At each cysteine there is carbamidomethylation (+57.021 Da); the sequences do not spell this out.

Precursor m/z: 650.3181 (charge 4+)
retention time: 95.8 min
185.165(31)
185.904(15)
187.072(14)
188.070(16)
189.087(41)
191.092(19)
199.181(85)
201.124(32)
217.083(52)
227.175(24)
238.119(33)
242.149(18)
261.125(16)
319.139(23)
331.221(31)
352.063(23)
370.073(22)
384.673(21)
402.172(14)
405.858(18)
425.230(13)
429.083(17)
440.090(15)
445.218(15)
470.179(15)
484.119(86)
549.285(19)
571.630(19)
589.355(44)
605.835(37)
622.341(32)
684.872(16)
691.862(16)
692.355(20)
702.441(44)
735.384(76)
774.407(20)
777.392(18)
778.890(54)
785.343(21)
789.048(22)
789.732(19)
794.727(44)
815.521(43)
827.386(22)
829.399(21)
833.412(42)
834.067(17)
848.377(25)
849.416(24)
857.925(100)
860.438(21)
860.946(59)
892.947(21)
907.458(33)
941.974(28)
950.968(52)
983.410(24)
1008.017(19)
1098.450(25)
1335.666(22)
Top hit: TDGSSHLSVGTSSGDLIFYDLDRR
Confidence: high, 90%
Mods: none | Elemental formula: C110H172N32O41 | Calculated mass: 2597.2358 Da | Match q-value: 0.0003 | From protein: U3 small nucleolar RNA-associated protein 21 (UTP21, Q06078) | Observed mass: 2597.243 Da | Order not shown by the fragments: T1-D2, G3-L7, G10-T11, G14-D15, I17-D22
Identified fragments: a2+ 189.087 | b2+ 217.083 | y2+ 331.221 | y8++ 549.285 | y9++ 605.835 | y11++ 691.862 | y12++ 735.384 | y13++ 778.890 | b8+ 785.343 | y22+++ 794.727 | y15-NH3++ 849.416 | y15++ 857.925 | y16++ 907.458 | y17-H2O++ 941.974 | y17++ 950.968

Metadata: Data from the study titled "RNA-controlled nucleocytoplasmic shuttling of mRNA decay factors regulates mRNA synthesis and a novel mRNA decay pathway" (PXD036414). Origin (species): Saccharomyces cerevisiae. The study asks how nucleocytoplasmic shuttling of the yeast mRNA decay factor Xrn1, imported by the karyopherin Kap120 through two nuclear localization sequences, controls mRNA synthesis and decay. Proteomics runs profile the interactome of FLAG-tagged Xrn1 purified from yeast. Conditions of this sample: treatment: anti-FLAG pull-down (bait Xrn1-FLAG); extract: SDS-PAGE in-gel tryptic digest. The sample was digested using trypsin. Spectra from Q Exactive, fragmentation method HCD.